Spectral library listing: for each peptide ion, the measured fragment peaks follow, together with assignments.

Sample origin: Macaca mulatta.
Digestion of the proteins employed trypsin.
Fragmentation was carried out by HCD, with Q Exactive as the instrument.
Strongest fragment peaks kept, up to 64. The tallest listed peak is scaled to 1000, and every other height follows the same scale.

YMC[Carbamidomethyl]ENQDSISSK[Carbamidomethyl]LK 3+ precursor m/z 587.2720
-----
219.1132/1000
267.1164/969 = a2+
619.3768/928 = y5+
660.4033/809
136.0758/808 = imm(Y)
110.0715/451
274.1216/442
169.0972/401
766.3669/392
131.1180/360
709.3234/354
199.1800/351
129.1024/319 = y1-H2O+
532.3453/285 = y4+
290.0797/282
133.0427/281 = imm(C(cam))
819.4893/272 = y7+
765.8632/271
175.1192/263
716.3217/261
478.2538/260
147.1126/259 = y1+
460.2885/257
173.1283/252
732.4671/236 = y6+
227.1746/221
101.0713/200 = imm(Q)
733.3442/193 = y12++
559.3533/176
423.2233/123
246.1269/122
102.0555/122 = imm(E)
120.0811/119
625.3643/118
161.0924/118
577.7945/114
240.1336/112
186.1236/112
486.2355/110
262.0847/110
141.1018/110
729.3493/109
201.1241/99
934.5184/98 = y8+
553.7319/97
413.2122/96
505.2106/95
130.0865/93 = y1-NH3+
295.1105/90 = b2+
445.3153/88 = y3+
430.2296/88
404.1215/86 = internal-C[Carbamidomethyl]EN
1009.3966/83
455.1387/81 = b3+
651.7943/81
638.3023/77
933.5247/75
260.1985/73 = y2+
294.1815/72
104.0531/71 = imm(M)
321.7004/71
183.1132/70
1735.6912/70
755.3235/70
-----
Assignment confidence: high, 90%

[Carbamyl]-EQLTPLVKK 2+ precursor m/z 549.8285
-----
136.0758/1000
584.4113/603 = y5+
685.4577/590 = y6+
129.1025/566 = y1-H2O+
173.0556/560 = b1+
102.0555/553 = imm(E)
301.1142/502 = b2+
147.1126/493 = y1+
798.5385/409 = y7+
101.0715/351 = imm(Q)
130.0863/281 = y1-NH3+
523.2328/277
275.2077/276 = y2+
449.7098/265
455.2943/247 = y8-NH3++
145.0607/242 = a1+
575.3011/236
133.0428/235
110.0718/234
254.1606/211
519.3226/186
414.1998/183 = b3+
120.0811/174
368.1813/170
240.0978/166
435.7155/166
244.1653/166
898.4173/164
310.2103/144 = internal-PLV
129.0661/142
215.1382/140
211.1443/134
523.7236/128
602.1242/87
738.3622/86
454.7987/83 = y8-H2O++
258.1087/83
510.8112/76
648.3074/75
515.2434/73 = b4+
284.0874/72 = b2-NH3+
316.1130/71
204.1344/70
353.1819/70
473.0797/67
488.2835/67
739.3751/63
735.3624/62
1045.4556/62
249.1587/61
127.0870/61
131.0816/58
246.1821/55
228.1710/53
927.5944/53 = y8+ 13C
246.1280/52
540.1777/52
926.5891/52 = y8+
649.2971/52
909.5621/51 = y8-NH3+
374.2778/50 = y3+
175.1202/48
375.1958/47
460.2878/46
-----
Assignment confidence: high, 90%